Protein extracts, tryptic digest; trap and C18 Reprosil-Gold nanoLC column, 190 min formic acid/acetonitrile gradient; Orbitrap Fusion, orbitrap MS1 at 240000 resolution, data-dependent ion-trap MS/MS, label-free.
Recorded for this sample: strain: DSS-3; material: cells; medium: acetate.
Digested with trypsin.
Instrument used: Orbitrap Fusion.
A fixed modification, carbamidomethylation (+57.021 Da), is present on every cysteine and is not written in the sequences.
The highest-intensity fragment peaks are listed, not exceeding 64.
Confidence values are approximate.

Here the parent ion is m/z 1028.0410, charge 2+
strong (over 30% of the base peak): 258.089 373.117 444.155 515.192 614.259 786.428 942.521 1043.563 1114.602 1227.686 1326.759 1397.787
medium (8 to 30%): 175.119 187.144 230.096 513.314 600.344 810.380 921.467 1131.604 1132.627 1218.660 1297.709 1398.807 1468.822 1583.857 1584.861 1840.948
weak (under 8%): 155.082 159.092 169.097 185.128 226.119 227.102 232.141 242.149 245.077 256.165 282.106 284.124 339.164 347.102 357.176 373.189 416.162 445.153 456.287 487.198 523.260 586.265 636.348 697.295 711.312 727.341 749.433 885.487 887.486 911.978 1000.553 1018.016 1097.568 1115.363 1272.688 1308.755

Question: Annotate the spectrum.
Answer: y1 +R at 175.119, y4 +PLA at 456.287, y5 +G at 513.314, y6 +S at 600.344, y7 +W at 786.428, y8 +V at 885.487, y9 +G at 942.521, y10 +T at 1043.563, y11 +A at 1114.602, y12 +I at 1227.686, y13 +V at 1326.759, y14 +A at 1397.787, y15 +A at 1468.822, y16 +D at 1583.857, y18 +PC at 1840.948, y11-17 at 1097.568, y13-18 at 1308.755, y18-18^2 at 911.978, b7-18 at 711.312, b8-18 at 810.380, a2 at 187.144, internal-GP at 155.082, internal-IA at 185.128, internal-PC-28 at 230.096, internal-AAV at 242.149, internal-PC at 258.089, internal-CDA at 347.102, internal-DAAV at 357.176, internal-PCD at 373.117, internal-VWS at 373.189, internal-PCDA at 444.155, internal-PCDAA at 515.192, internal-PCDAAV at 614.259, Imm-W at 159.092, y16+i at 1584.861

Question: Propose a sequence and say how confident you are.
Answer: TIPCDAAVIATGVWSGPLAR (very strong, 99%)

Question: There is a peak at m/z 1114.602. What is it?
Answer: Identity of m/z 1114.602: y11 - the last 11 residues (ATGVWSGPLAR), charge 1+.